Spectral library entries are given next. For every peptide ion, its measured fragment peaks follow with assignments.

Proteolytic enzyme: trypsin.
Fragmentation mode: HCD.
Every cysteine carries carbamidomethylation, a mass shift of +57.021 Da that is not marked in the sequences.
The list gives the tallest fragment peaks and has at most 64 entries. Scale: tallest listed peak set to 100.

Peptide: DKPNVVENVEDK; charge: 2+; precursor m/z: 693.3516
147.113	56	y1
184.109	14	internal-PN-CO
198.127	17	?
209.093	30	?
212.103	53	internal-PN
226.118	71	b2-H2O
244.130	19	b2
262.142	21	y2
311.172	34	internal-PNV
571.791	91	y10 2+
733.341	28	y6
832.410	60	y7
931.472	29	y8
1045.516	36	y9
1111.501	24	?
1142.576	100	y10
Match probability: 0.99